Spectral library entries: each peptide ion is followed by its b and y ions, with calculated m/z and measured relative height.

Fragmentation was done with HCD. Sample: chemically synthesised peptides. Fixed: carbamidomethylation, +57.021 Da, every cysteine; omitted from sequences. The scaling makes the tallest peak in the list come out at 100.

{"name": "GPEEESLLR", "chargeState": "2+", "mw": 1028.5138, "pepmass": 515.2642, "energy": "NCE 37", "mass_to_charge": [155.081, 175.119, 284.124, 288.203, 401.287, 413.167, 486.753, 488.319, 617.362, 746.404, 875.447], "y": [75.0, 31.0, 21.0, 13.0, 12.0, 3.0, 14.0, 57.0, 68.0, 93.0, 100.0], "label": ["b2", "y1", "b3", "y2", "y3", "b4", "y8^2", "y4", "y5", "y6", "y7"]}

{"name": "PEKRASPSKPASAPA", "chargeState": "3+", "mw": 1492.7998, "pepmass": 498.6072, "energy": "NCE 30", "mass_to_charge": [187.108, 258.145, 491.277, 539.804, 570.312, 575.322, 618.838, 641.362, 654.357, 981.548, 1139.617], "y": [100.0, 4.0, 4.0, 2.0, 5.0, 4.0, 22.0, 2.0, 76.0, 2.0, 2.0], "label": ["y2", "y3", "b9^2", "b10^2", "y12^2", "b11^2", "b12^2", "y7", "b13^2", "b9", "y12"]}

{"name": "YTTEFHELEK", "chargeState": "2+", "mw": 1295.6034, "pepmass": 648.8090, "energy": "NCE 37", "mass_to_charge": [147.113, 265.118, 276.155, 328.174, 389.239, 401.708, 466.230, 516.753, 518.282, 567.277, 655.341, 779.336, 802.409, 908.378, 931.452, 1021.463, 1032.500, 1133.547], "y": [100.0, 42.0, 37.0, 13.0, 45.0, 11.0, 12.0, 17.0, 55.0, 6.0, 81.0, 14.0, 56.0, 17.0, 33.0, 7.0, 66.0, 29.0], "label": ["y1", "b2", "y2", "y5^2", "y3", "y6^2", "y7^2", "y8^2", "y4", "y9^2", "y5", "b6", "y6", "b7", "y7", "b8", "y8", "y9"]}

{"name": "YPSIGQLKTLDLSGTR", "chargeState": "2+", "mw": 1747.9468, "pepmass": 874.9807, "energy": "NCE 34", "mass_to_charge": [175.119, 261.123, 348.155, 420.220, 461.239, 533.304, 644.865, 646.320, 648.331, 701.407, 744.923, 761.415, 793.449, 862.463, 887.499, 990.558, 1103.642, 1216.657, 1231.700, 1288.722, 1401.806, 1488.838], "y": [24.0, 25.0, 31.0, 8.0, 6.0, 75.0, 23.0, 8.0, 20.0, 22.0, 26.0, 21.0, 67.0, 69.0, 6.0, 81.0, 46.0, 8.0, 22.0, 100.0, 16.0, 48.0], "label": ["y1", "b2", "b3", "y4", "b4", "y5", "y12^2", "b6", "y6", "y13^2", "y14^2", "y7", "y15^2", "y8", "b8", "y9", "y10", "b11", "y11", "y12", "y13", "y14"]}